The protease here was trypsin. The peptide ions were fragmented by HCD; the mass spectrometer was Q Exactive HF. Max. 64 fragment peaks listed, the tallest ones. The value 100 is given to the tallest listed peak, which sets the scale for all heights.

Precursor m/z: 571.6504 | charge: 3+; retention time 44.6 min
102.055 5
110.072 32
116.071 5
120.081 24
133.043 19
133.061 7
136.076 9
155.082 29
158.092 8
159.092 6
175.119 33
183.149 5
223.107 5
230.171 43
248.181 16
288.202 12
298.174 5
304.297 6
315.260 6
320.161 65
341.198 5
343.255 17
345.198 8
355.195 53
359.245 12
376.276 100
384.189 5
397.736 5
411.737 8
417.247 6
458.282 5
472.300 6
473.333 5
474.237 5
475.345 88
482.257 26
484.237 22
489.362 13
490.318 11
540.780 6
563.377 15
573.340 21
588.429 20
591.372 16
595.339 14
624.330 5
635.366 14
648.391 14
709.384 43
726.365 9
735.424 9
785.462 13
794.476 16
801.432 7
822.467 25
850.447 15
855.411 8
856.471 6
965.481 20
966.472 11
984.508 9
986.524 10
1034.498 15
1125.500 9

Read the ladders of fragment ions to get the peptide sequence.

The precursor appears at m/z 571.6504 with charge 3+; its neutral mass is 1711.929 Da.

With water plus a proton (19.018) as the starting point, the y ladder from the C-terminus reads:
y1 376.276: +357.258 = K(+229.16)
y2 475.345: +99.069 = V
y3 588.429: +113.084 = L/I
How far from the last y ion to MH+? 1124.51 = residues left unassigned

b-ion ladder, read starting at the N-terminus, from a single proton (1.007):
b1 343.255: +342.248 = L/I with the terminal +229.16
b2 490.318: +147.063 = F
b3 591.372: +101.054 = T
b4 648.391: +57.019 = G
b5 735.424: +87.033 = S
b6 850.447: +115.023 = D
b7 965.481: +115.034 = D
b8 1125.500: +160.019 = C(+57.02)
Step from the final b ion to the whole peptide (MH+ - H2O): 569.43 = residues left unassigned

Spectrum assigned to [TMT6plex]-IFTGSDDC[Carbamidomethyl]LVK[TMT6plex] (calc. 1711.922 Da). Telling L from I takes more than these masses.

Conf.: 99%
Identified fragments:
376.276 y1
475.345 y2
588.429 y3
343.255 b1
490.318 b2
591.372 b3
648.391 b4
735.424 b5
850.447 b6
965.481 b7
1125.500 b8
359.245 y1-NH3
315.260 a1
563.377 a3
120.081 F immonium
133.043 C(cam) immonium
230.171 cleaved tag